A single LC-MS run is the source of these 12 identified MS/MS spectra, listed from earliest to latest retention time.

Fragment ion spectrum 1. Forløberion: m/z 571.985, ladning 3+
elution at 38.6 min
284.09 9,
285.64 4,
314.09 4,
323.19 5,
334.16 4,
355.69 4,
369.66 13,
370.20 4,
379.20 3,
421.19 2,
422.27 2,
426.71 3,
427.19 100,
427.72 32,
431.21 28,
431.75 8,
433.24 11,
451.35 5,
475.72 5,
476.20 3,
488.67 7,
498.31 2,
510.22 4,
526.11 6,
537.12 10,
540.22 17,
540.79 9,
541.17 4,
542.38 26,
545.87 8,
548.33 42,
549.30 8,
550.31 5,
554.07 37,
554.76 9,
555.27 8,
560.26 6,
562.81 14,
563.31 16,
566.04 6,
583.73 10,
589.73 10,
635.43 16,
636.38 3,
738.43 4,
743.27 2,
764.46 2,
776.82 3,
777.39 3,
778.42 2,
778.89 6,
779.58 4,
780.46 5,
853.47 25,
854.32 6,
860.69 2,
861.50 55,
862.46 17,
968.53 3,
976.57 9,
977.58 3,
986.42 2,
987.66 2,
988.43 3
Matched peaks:
- 451.35: y1
- 548.33: y2
- 635.43: y3
- 764.46: y4
- 861.50: y5
- 431.21: y5 2+
- 976.57: y6
- 433.24: b2
- 738.43: b5
- 369.66: b5 2+
- 853.47: b6
- 427.19: b6 2+
- 475.72: b7 2+
- 540.22: b8 2+
- 583.73: b9 2+
- 542.38: a3
- 549.30: y2 isotope
- 636.38: y3 isotope
- 854.32: b6 isotope
- 862.46: y5 isotope
- 977.58: y6 isotope
ID: (tmtpro)-GAHPADPESPK(tmtpro), very strong
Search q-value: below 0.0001; Protein: Deoxyguanosinetriphosphate triphosphohydrolase-like protein (KY5_2527c, A0A291Q7R7); Location: 186-196

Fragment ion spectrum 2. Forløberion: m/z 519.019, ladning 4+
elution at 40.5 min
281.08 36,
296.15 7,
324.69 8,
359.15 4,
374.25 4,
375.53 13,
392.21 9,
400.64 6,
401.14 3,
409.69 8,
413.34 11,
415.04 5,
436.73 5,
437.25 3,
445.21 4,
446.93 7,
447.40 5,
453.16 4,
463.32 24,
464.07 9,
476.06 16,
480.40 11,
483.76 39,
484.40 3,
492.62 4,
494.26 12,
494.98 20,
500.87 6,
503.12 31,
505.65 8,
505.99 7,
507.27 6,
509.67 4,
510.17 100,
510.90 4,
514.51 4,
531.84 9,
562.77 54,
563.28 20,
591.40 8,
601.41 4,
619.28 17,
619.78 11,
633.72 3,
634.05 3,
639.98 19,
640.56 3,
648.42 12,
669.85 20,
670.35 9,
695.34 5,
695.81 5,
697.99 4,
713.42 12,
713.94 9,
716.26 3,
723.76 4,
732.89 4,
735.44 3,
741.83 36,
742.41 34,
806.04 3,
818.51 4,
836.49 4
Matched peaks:
- 619.28: y5
- 494.26: y8 2+
- 562.77: y9 2+
- 619.78: y10 2+
- 413.34: y10 3+
- 669.85: y11 2+
- 713.42: y12 2+
- 476.06: y12 3+
- 741.83: y13 2+
- 806.04: y14 2+
- 392.21: b1
- 463.32: b2
- 591.40: b3
- 648.42: b4
- 735.44: b5
- 836.49: b6
- 818.51: b6-H2O
ID: (tmtpro)-SAQGSTLHDRPGSNWR, very strong
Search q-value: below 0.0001; Protein: Aminotransferase, DegT family (KY5_6967c, A0A291QKK9); Location: 552-567

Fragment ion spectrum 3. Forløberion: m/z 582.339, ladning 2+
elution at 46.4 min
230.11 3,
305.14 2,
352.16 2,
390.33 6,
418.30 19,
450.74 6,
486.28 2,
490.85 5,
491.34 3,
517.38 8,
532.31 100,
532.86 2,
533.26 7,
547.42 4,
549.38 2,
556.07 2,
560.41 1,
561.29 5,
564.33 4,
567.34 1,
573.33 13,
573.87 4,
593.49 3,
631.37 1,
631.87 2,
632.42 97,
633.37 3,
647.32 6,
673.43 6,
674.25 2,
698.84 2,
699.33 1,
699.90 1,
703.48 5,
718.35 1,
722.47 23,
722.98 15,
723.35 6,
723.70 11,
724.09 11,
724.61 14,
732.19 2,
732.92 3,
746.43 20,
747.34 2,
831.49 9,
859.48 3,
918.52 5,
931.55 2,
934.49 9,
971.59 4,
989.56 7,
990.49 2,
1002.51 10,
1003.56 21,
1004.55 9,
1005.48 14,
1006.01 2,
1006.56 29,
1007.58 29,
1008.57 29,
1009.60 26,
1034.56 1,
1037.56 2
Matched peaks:
- 532.31: y5
- 647.32: y6
- 746.43: y7
- 418.30: b1
- 517.38: b2
- 632.42: b3
- 703.48: b4
- 831.49: b5
- 918.52: b6
- 989.56: b7
- 971.59: b7-H2O
- 390.33: a1
- 573.33: parent-H2O 2+
- 633.37: b3 isotope
- 747.34: y7 isotope
- 990.49: b7 isotope
ID: (tmtpro)-IVDAQSAR, very strong
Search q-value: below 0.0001; Protein: 6-phosphogluconolactonase (pgl, A0A291Q556); Location: 28-35

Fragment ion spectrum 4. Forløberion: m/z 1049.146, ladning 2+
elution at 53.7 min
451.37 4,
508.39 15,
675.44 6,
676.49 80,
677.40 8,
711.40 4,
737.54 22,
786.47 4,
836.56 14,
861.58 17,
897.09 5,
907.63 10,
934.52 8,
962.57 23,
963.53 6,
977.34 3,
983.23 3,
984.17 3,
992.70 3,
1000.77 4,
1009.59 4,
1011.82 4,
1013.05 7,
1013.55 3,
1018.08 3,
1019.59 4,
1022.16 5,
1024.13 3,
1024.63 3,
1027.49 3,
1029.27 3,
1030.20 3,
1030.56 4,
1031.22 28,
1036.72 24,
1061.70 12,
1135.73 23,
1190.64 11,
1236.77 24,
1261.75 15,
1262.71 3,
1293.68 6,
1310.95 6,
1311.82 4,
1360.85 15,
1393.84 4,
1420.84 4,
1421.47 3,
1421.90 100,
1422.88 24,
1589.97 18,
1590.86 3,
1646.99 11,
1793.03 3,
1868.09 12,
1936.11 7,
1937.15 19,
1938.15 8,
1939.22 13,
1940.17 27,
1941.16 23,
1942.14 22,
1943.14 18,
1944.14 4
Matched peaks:
- 451.37: y1
- 508.39: y2
- 676.49: y4
- 861.58: y6
- 962.57: y7
- 1061.70: y8
- 1190.64: y9
- 1261.75: y10
- 1360.85: y11
- 737.54: b1
- 836.56: b2
- 907.63: b3
- 1036.72: b4
- 1135.73: b5
- 1236.77: b6
- 1293.68: b7
- 1421.90: b8
- 1589.97: b10
- 1646.99: b11
- 786.47: y5-H2O
- 1019.59: b4-NH3
- 1393.84: a8
- 677.40: y4 isotope
- 963.53: y7 isotope
- 1262.71: y10 isotope
- 1422.88: b8 isotope
- 1590.86: b10 isotope
ID: (tmtpro)-K(tmtpro)VAEVTGQPAGK(tmtpro), very strong
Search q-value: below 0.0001; Protein: AAA ATPase forming ring-shaped complexes (arc, A0A291Q4L0); Location: 293-304

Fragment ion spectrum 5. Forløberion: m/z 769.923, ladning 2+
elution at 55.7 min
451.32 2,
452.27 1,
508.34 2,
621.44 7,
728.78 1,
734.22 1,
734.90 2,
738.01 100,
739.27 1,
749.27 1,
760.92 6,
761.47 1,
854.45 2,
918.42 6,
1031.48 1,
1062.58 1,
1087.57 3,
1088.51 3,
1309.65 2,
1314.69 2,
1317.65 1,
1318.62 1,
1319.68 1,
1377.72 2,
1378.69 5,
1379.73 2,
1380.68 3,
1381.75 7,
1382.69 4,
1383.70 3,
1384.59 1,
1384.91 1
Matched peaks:
- 451.32: y1
- 508.34: y2
- 621.44: y3
- 1087.57: y7
- 918.42: b5
- 1031.48: b6
- 1088.51: b7
- 760.92: parent-H2O 2+
ID: (tmtpro)-M(ox)SYTDLGK(tmtpro), strong
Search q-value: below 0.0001

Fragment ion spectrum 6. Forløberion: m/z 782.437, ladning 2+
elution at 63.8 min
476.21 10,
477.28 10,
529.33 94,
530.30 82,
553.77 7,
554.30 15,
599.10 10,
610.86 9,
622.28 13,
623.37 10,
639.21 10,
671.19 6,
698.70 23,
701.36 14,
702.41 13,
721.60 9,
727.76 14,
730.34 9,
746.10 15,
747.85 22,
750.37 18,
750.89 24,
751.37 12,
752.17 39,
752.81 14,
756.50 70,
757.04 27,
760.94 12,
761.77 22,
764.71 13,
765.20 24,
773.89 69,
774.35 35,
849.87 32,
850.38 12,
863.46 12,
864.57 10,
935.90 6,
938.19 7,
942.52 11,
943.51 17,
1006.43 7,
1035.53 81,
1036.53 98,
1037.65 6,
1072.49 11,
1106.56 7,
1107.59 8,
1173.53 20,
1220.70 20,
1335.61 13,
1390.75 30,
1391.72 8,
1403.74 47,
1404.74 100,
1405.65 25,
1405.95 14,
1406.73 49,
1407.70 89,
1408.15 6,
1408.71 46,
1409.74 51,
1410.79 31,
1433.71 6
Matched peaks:
- 529.33: y5
- 701.36: y7
- 942.52: y9
- 622.28: b3
- 750.37: b4
- 863.46: b5
- 1035.53: b7
- 1106.56: b8
- 773.89: parent-H2O 2+
- 774.35: parent-NH3 2+
ID: (tmtpro)-STEQIGDALAVR, strong
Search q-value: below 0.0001; Protein: 3-isopropylmalate dehydrogenase (leuB, A0A291QGM3); Location: 335-346

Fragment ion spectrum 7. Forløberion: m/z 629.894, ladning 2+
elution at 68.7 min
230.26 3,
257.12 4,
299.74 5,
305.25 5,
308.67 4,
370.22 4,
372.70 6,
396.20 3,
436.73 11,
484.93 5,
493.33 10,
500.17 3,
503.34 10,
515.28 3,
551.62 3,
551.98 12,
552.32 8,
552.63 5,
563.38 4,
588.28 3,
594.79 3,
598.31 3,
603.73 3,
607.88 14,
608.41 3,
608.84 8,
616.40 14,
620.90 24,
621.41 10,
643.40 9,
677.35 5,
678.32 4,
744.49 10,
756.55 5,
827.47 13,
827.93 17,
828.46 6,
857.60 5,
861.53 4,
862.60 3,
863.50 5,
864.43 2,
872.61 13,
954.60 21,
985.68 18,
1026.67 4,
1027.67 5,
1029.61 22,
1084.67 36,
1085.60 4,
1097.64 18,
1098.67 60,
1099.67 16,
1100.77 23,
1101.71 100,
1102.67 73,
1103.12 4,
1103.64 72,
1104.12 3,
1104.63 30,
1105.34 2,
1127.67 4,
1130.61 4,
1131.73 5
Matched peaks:
- 515.28: y4
- 643.40: y5
- 756.55: y6
- 857.60: y7
- 503.34: b2
- 616.40: b3
- 744.49: b4
- 872.61: b5
- 985.68: b6
- 1084.67: b7
- 257.12: y2-NH3
- 370.22: y3-NH3
- 598.31: b3-H2O
- 620.90: parent-H2O 2+
- 1085.60: b7 isotope
ID: (tmtpro)-PTIQQLVR, very strong
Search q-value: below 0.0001; Protein: Small ribosomal subunit protein uS12 (rpsL, A0A291QE12); Location: 2-9

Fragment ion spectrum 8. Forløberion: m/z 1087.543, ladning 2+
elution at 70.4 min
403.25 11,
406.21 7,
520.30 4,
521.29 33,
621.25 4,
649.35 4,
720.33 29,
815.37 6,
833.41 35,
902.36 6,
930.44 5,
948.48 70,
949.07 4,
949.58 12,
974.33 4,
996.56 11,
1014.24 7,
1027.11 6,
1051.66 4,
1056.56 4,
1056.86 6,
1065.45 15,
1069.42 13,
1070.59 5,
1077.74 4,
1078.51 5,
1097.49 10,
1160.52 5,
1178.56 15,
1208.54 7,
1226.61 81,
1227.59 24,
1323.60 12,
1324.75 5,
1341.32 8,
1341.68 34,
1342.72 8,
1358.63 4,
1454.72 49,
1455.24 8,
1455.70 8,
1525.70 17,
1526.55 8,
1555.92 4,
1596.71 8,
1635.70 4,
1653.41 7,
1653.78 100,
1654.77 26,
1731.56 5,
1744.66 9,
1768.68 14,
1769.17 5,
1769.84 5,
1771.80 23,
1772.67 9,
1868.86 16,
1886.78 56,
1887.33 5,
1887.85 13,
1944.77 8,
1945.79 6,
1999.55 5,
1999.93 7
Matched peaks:
- 403.25: y3
- 996.56: y8
- 1097.49: y9
- 1226.61: y10
- 1341.68: y11
- 1454.72: y12
- 1525.70: y13
- 1596.71: y14
- 1653.78: y15
- 1768.68: y16
- 406.21: b1
- 521.29: b2
- 649.35: b4
- 948.48: b7
- 1178.56: b9
- 1555.92: b12
- 1771.80: b14
- 1886.78: b15
- 1999.93: b16
- 1208.54: y10-H2O
- 1635.70: y15-H2O
- 930.44: b7-H2O
- 1160.52: b9-H2O
- 1868.86: b15-H2O
- 621.25: a4
- 720.33: y6 or b5
- 833.41: y7 or b6
- 1323.60: b10-H2O or y11-H2O
- 1078.51: parent-H2O 2+
- 1227.59: y10 isotope
- 1342.72: y11 isotope
- 1526.55: y13 isotope
- 1654.77: y15 isotope
- 1772.67: b14 isotope
ID: (tmtpro)-TDGAALDETYLTTDDIR, very strong
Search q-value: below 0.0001; Protein: Alpha-1,2-mannosidase (KY5_7375, A0A291QLQ2); Location: 736-752

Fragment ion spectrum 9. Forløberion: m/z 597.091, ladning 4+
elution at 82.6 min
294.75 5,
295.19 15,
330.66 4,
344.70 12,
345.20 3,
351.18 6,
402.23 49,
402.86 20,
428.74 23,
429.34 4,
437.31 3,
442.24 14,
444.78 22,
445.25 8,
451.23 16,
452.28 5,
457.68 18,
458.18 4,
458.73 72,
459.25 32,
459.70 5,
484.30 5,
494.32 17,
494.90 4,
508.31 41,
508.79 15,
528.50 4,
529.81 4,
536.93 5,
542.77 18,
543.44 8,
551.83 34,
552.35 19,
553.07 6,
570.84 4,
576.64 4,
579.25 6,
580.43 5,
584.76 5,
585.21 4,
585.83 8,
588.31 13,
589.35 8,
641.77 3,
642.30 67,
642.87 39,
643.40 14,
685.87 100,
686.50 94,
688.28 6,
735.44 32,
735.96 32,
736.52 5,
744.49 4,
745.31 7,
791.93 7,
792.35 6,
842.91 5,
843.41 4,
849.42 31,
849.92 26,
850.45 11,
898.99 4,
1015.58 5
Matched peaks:
- 451.23: y1
- 588.31: y2
- 642.30: y9 2+
- 428.74: y9 3+
- 685.87: y10 2+
- 457.68: y10 3+
- 735.44: y11 2+
- 791.93: y12 2+
- 849.42: y13 2+
- 898.99: y14 2+
- 442.24: b1
- 688.28: b3
- 344.70: b3 2+
- 402.23: b4 2+
- 458.73: b5 2+
- 1015.58: b6
- 508.31: b6 2+
- 551.83: b7 2+
- 842.91: b13 2+
- 295.19: b2 2+ or y2 2+
- 452.28: y1 isotope
ID: (tmtpro)-HFVDLVSPEALGDLHK(tmtpro), very strong
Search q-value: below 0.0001; Protein: Transcriptional regulator, MarR family (KY5_5522c, A0A291QFG2); Location: 127-142

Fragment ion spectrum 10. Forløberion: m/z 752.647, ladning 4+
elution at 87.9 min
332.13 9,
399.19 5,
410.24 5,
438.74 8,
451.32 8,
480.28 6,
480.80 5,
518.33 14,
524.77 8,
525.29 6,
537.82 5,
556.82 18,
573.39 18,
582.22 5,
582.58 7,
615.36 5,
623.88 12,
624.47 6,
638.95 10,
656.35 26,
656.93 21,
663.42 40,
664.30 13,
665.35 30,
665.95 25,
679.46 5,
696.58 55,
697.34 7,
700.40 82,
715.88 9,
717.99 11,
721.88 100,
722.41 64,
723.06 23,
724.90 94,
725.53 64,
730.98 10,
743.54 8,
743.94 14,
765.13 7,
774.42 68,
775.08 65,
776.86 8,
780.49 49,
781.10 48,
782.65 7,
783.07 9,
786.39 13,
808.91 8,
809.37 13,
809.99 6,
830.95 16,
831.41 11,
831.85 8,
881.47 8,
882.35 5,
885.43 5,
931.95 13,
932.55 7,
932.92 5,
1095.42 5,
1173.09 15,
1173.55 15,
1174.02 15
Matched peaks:
- 451.32: y1
- 663.42: y3
- 332.13: y3 2+
- 410.24: y4 2+
- 438.74: y5 2+
- 524.77: y7 2+
- 638.95: y9 2+
- 696.58: y10 2+
- 724.90: y11 2+
- 774.42: y12 2+
- 881.47: y14 2+
- 931.95: y15 2+
- 518.33: b3
- 615.36: b4
- 730.98: b12 2+
- 780.49: b13 2+
- 809.37: b14 2+
- 1173.09: b21 2+
- 721.88: b12-H2O 2+
- 830.95: y13 2+ or y21 3+
- 664.30: y3 isotope
ID: (tmtpro)-AAAPC(cam)LADATTLVGDLDGDGRPDK(tmtpro), very strong
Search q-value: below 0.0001; Protein: VCBS repeat-containing protein (KY5_8032c, A0A291QMH7); Location: 47-70

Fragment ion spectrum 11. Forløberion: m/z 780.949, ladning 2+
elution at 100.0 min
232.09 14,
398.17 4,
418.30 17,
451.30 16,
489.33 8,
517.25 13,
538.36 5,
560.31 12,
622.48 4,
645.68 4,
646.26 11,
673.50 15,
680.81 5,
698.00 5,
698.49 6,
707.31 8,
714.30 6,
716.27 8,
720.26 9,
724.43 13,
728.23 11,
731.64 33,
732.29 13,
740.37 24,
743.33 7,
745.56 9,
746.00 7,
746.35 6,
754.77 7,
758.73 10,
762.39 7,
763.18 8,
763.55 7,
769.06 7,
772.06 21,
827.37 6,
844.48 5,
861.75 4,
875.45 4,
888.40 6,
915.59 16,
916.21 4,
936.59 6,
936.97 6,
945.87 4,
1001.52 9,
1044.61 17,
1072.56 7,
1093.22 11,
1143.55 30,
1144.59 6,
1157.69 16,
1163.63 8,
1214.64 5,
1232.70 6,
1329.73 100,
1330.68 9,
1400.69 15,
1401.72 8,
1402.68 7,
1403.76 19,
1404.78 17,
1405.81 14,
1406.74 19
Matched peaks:
- 232.09: y2
- 517.25: y5
- 646.26: y6
- 888.40: y8
- 1001.52: y9
- 1072.56: y10
- 1143.55: y11
- 418.30: b1
- 489.33: b2
- 560.31: b3
- 673.50: b4
- 915.59: b6
- 1044.61: b7
- 1157.69: b8
- 1214.64: b9
- 1329.73: b10
- 772.06: parent-H2O 2+
- 1144.59: y11 isotope
- 1330.68: b10 isotope
ID: (tmtpro)-IAALIEELGDGR, very strong
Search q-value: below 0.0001; Protein: Putative transcriptional regulator of N-Acetylglucosamine utilization, GntR family (KY5_3002c, A0A291Q893); Location: 81-92

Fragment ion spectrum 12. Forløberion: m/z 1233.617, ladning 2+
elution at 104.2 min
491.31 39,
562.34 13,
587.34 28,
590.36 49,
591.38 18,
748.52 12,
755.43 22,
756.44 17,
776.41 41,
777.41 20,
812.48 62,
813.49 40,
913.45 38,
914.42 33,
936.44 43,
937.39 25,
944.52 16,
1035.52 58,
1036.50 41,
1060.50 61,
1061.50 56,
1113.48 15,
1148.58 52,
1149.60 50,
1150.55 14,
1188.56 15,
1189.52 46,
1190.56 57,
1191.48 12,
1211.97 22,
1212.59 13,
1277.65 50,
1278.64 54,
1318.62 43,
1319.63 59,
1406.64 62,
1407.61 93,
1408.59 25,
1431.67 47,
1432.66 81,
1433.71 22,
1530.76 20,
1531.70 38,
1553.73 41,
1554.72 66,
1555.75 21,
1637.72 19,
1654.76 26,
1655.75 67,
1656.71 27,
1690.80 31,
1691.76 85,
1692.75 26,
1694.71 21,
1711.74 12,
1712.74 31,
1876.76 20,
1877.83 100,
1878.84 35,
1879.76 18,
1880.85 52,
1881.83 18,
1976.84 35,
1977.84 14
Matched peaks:
- 587.34: y5
- 755.43: y7
- 812.48: y8
- 913.45: y9
- 1060.50: y10
- 1189.52: y11
- 1318.62: y12
- 1431.67: y13
- 1530.76: y14
- 1690.80: y15
- 1876.76: y16
- 491.31: b2
- 590.36: b3
- 776.41: b4
- 936.44: b5
- 1035.52: b6
- 1148.58: b7
- 1277.65: b8
- 1406.64: b9
- 1553.73: b10
- 1654.76: b11
- 1711.74: b12
- 1976.84: b15
- 562.34: a3
- 748.52: a4
- 591.38: b3 isotope
- 777.41: b4 isotope
- 813.49: y8 isotope
- 937.39: b5 isotope
- 1036.50: b6 isotope
- 1977.84: b15 isotope
ID: (tmtpro)-GEVWC(cam)VLEEFTGPAPTDVR, very strong
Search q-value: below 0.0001; Protein: Putative acyl-peptide hydrolase (KY5_6825, A0A291QK62); Location: 140-158

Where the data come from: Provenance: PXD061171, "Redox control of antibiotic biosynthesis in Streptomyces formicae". The biological source of the sample is Streptomyces formicae. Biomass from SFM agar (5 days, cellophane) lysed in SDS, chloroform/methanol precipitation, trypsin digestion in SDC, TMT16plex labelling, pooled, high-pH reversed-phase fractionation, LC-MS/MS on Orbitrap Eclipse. Sample details: material: whole-cell biomass; medium: SFM agar; time: 5 days growth. Protease for the digest: trypsin. MS/MS on Orbitrap Eclipse, fragmentation by CID. MS2 resolution: low (0.5 m/z tolerance).